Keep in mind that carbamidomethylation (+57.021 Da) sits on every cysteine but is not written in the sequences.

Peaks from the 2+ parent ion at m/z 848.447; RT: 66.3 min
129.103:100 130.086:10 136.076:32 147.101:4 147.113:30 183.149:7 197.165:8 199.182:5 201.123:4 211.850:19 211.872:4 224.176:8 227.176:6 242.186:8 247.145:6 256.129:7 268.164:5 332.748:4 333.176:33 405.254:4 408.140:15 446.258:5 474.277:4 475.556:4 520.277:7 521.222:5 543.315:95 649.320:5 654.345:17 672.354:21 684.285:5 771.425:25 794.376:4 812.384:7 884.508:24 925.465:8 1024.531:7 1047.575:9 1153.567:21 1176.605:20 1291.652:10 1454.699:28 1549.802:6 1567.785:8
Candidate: KLYDEYLVEPLGEK, 99%
Calculated mass: 1694.8767 Da; Bond coverage: 12 of 13; From protein: Iron hydrogenase (hydA, Q180F8); Taxon: Clostridioides difficile; Measured neutral mass: 1694.879 Da; Order not shown by the fragments: G12-E13
Peak assignments:
147.113  y1
333.176  y3
446.258  y4
543.315  y5
672.354  y6
771.425  y7
884.508  y8
1047.575  y9
1176.605  y10
1291.652  y11
1454.699  y12
1567.785  y13
242.186  b2
405.254  b3
520.277  b4
649.320  b5
812.384  b6
925.465  b7
1024.531  b8
1153.567  b9
1549.802  b13
129.103  y1-18
130.086  y1-17
654.345  y6-18
224.176  b2-18
794.376  b6-18
268.164  int PLG
408.140  int YDE
521.222  int LYDE
136.076  immonium Y

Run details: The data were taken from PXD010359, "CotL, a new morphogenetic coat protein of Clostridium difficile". Source organism: Clostridioides difficile 630. Recorded for this sample: strain: 630; material: spores; extract: total spore proteins, urea 8 M. Digestion enzyme: trypsin. Instrument: Q Exactive HF (fragmentation by HCD).